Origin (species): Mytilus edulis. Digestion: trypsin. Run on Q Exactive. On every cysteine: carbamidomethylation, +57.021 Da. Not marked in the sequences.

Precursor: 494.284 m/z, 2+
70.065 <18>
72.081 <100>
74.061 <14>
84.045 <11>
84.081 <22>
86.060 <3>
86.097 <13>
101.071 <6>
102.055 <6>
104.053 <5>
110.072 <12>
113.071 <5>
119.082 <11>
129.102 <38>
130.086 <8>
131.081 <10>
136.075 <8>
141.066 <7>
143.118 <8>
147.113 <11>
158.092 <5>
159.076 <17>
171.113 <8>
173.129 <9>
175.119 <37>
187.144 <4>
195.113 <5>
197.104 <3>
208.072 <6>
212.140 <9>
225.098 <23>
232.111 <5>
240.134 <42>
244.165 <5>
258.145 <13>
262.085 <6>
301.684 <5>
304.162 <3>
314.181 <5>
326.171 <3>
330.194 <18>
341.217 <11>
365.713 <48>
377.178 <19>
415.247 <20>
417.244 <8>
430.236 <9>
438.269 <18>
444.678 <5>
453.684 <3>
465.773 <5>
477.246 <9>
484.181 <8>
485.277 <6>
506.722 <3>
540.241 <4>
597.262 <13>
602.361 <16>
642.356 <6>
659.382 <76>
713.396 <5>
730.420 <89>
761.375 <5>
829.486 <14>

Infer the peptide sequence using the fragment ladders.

The precursor m/z of 494.284 at charge 2+ translates to a neutral mass of 986.553 Da.

y ladder from the C-terminus, baseline water + proton = 19.018:
y1 175.119: +156.101 = R
y2 304.162: +129.043 = E
y3 417.244: +113.082 = L/I
y5 602.361: +185.117 = a gap consistent with G + K
y6 659.382: +57.021 = G
y7 730.420: +71.038 = A
y8 829.486: +99.066 = V
Taking the last y ion from MH+ leaves 158.07 = a gap consistent with A + S, or G + T

b series (read from the N-terminus; start 1.007, a proton):
b2 159.076: +158.069 = a gap consistent with A + S, or G + T
b3 258.145: +99.069 = V

Reading, N- to C-terminus: <gap 158.069>VAG<gap 185.117>LER (unresolved stretches are given as masses). L stands for leucine or isoleucine, which have the same mass.

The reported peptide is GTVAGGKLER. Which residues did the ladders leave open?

158.069 = GT (calculated 158.069)
185.117 = GK (calculated 185.116)
Total: 986.551 Da calculated, 986.553 Da from the precursor.

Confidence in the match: confident
Peak identities:
- y1, 175.119
- y2, 304.162
- y3, 417.244
- y5, 602.361
- y5++, 301.684
- y6, 659.382
- y6++, 330.194
- y7, 730.420
- y7++, 365.713
- y8, 829.486
- y8++, 415.247
- y9++, 465.773
- b2, 159.076
- b3, 258.145
- y1-NH3, 158.092
- y6-NH3, 642.356
- y7-NH3, 713.396
- b2-H2O, 141.066
- b3-H2O, 240.134
- a2, 131.081
- p-H2O++, 485.277
- int(VA-CO), 143.118
- int(VA), 171.113
- int(AGGK), 314.181
- imm V, 72.081
- imm T, 74.061
- imm E-H2O, 84.045
- imm K-NH3, 84.081
- imm L/I, 86.097
- imm E, 102.055